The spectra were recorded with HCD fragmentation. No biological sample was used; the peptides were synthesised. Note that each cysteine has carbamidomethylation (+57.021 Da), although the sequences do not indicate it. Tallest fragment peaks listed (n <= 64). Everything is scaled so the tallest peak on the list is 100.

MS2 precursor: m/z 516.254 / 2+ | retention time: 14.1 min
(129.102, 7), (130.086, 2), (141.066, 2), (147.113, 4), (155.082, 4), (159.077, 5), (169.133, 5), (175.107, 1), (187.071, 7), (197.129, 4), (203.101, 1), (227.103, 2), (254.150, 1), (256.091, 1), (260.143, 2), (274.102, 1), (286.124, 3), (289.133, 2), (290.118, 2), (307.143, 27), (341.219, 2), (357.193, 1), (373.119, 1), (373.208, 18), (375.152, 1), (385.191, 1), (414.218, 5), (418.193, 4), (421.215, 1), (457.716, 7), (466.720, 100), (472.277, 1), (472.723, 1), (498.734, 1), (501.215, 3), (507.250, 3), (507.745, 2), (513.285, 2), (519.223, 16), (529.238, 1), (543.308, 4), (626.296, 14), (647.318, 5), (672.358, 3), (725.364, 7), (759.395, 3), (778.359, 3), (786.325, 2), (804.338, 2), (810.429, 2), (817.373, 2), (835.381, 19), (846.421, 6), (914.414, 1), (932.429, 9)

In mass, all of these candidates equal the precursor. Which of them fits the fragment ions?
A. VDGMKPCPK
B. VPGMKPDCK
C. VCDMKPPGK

The answer is VPGMKPDCK, option B. Count of matched b and y ions: 3 for A, 14 for B and 3 for C.

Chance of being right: 99%
Peaks accounted for: {"129.102": "y1-H2O", "130.086": "y1-NH3", "147.113": "y1", "155.082": "int. PG", "169.133": "a2", "197.129": "b2", "254.150": "b3", "260.143": "int. MK", "286.124": "int. PGM", "289.133": "y2-H2O", "290.118": "y2-NH3", "307.143": "y2", "357.193": "a4", "373.119": "int. PDC", "385.191": "b4", "414.218": "int. PGMK", "418.193": "y7^2+", "457.716": "y8-H2O^2+", "466.720": "y8^2+", "501.215": "y4-H2O", "507.250": "precursor-H2O^2+", "507.745": "precursor-NH3^2+", "513.285": "b5", "519.223": "y4", "626.296": "int. PGMKPD", "647.318": "y5", "725.364": "b7", "778.359": "y6", "817.373": "y7-H2O", "835.381": "y7", "914.414": "y8-H2O", "932.429": "y8"}